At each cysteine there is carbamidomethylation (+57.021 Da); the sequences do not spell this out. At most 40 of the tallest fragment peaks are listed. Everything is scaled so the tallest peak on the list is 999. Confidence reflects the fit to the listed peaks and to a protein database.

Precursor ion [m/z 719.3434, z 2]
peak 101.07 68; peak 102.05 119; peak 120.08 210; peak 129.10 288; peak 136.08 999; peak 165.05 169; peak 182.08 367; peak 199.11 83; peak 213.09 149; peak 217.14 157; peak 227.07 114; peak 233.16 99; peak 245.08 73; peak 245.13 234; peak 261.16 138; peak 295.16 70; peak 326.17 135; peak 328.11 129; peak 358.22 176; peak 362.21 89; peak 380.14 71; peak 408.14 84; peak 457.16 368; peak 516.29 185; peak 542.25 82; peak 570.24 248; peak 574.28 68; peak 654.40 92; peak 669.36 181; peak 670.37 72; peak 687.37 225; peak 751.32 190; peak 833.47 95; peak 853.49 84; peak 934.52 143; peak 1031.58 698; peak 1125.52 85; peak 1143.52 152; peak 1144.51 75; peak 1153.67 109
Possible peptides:
1) FLTPDIPDDEIY [0.99]
Modifications: none
Molecular formula: C67H96N12O23
Monoisotopic mass: 1436.6711 Da
Precursor error: +0.8 ppm
Explained intensity: 57%
Residues whose order the peaks leave open: F1-L2, P4-D5, P7-E10
Assigned peaks: 182.08 is y1, 295.16 is y2, 751.32 is y6, 261.16 is b2, 362.21 is b3, 574.28 is b5, 687.37 is b6, 1143.52 is b10, 669.36 is b6-H2O, 1125.52 is b10-H2O, 233.16 is a2, 199.11 is int. TP, 213.09 is int. PD, 326.17 is int. PDI, 328.11 is int. PDD, 457.16 is int. PDDE, 570.24 is int. PDDEI, 102.05 is imm(E), 120.08 is imm(F), 136.08 is imm(Y)

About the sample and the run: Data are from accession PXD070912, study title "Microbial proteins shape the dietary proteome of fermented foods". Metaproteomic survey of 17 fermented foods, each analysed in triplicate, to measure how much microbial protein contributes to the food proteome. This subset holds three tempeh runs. The sample: material: tempeh; extract: SDS lysate, S-Trap tryptic peptides. Protease: trypsin. Fragment spectra were generated by HCD and measured on Orbitrap Exploris 480.